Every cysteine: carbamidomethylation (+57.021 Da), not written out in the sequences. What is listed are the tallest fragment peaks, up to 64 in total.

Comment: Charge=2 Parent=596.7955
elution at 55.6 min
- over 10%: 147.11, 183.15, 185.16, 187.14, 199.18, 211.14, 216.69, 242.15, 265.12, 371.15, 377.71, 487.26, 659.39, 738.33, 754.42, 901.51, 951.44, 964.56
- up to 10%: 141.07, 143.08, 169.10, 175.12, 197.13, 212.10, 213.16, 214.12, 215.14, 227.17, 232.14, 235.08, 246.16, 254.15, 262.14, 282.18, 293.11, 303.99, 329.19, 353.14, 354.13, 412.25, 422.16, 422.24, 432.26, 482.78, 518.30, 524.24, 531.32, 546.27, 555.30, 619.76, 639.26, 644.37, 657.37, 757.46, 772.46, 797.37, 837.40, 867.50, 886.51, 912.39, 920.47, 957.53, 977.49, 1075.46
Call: AAVNVVDFDDK (prob. 90%)
Formula: C52H81N13O19 | Theoretical neutral mass: 1191.5772 Da | Error: -0.6 ppm | Backbone bonds with an ion: 8 of 10 | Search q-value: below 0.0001 | Neutral mass: 1191.576 Da | Stretches of unproven order: F8-D9
Peak annotations:
| m/z | ion |
|---|---|
| 143.08 | b_2 |
| 147.11 | y_1 |
| 242.15 | b_3 |
| 262.14 | y_2 |
| 524.24 | y_4 |
| 639.26 | y_5 |
| 738.33 | y_6 |
| 837.40 | y_7 |
| 951.44 | y_8 |
Probably mixed in: YEELQVTVGR (2+), giving y_1 175.12, y_2 232.14, b_2 293.11, b_3 422.16, y_4 432.26, y_5 531.32, y_7 772.46, y_8 901.51

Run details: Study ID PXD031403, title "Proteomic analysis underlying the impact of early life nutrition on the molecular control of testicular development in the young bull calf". Species of origin: Bos taurus. Testis tissue homogenized, digested with PreOmics iST kit; label-free DDA on Q Exactive HF-X with M-Class UPLC, C18 column, 85 min gradient. Proteins were proteolysed with trypsin. The technique used to fragment the peptides was HCD.